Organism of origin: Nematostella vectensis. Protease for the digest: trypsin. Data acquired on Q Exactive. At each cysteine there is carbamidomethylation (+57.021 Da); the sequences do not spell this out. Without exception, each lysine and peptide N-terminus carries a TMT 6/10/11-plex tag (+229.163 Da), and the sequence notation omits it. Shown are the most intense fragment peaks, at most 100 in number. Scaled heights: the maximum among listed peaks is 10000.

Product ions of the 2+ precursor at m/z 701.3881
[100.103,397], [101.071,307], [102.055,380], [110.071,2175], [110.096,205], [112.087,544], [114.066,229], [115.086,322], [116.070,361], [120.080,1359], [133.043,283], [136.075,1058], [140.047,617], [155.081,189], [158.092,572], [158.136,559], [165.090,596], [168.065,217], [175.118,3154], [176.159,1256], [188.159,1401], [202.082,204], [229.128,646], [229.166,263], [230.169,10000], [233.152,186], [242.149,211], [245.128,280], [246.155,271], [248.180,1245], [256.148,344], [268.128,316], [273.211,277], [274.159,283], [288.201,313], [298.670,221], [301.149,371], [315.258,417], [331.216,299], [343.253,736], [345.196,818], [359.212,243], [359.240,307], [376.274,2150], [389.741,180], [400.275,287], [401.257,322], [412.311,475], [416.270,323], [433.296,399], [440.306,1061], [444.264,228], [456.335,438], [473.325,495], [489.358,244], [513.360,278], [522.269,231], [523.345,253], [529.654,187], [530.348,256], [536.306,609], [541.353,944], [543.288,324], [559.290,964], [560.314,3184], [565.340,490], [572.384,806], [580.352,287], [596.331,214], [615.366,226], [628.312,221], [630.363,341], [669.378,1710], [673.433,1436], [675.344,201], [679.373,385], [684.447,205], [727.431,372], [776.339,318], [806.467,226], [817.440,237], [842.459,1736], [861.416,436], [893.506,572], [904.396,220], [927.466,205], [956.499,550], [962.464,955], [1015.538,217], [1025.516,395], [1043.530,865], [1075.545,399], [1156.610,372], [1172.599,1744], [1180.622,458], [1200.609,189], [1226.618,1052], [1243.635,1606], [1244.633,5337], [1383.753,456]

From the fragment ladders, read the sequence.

The precursor at m/z 701.3881 with charge 2+ has a neutral mass of 1400.762 Da.

Stepping through the y ions from the C-terminus, beginning from water plus a proton (19.018):
y1 175.118: +156.100 = R
y2 246.155: +71.037 = A
y3 359.240: +113.085 = L/I
y5 560.314: +201.074 = a gap that could be N + S
y6 675.344: +115.030 = D
y7 861.416: +186.072 = W
y8 962.464: +101.048 = T
y9 1075.545: +113.081 = L/I
Interval from the last y ion to the full peptide (MH+): 326.22 = P with the terminal +229.16

b ladder from the N-terminus, baseline proton = 1.007:
b2 440.306: +439.299 = a gap that could be L/I + P, after taking off the terminal +229.16
b3 541.353: +101.047 = T
b4 727.431: +186.078 = W
b5 842.459: +115.028 = D
b6 956.499: +114.040 = N
b7 1043.530: +87.031 = S
b8 1156.610: +113.080 = L/I
Interval from the last b ion to the full peptide (MH+ less H2O): 227.15 = a gap that could be A + R

Peptide matched to the spectrum: PLTWDNSLAR, computed mass 1400.762 Da. Note that the steps do not separate L from I.

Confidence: very strong, 99%
Identified fragments:
112.087 → immonium R-NH3
158.092 → y1-NH3
175.118 → y1
229.128 → y2-NH3
230.169 → intact tag
246.155 → y2
359.240 → y3
412.311 → a2
440.306 → b2
513.360 → a3
523.345 → b3-H2O
541.353 → b3
543.288 → y5-NH3
560.314 → y5
675.344 → y6
727.431 → b4
842.459 → b5
861.416 → y7
956.499 → b6
962.464 → y8
1015.538 → a7
1025.516 → b7-H2O
1043.530 → b7
1075.545 → y9
1156.610 → b8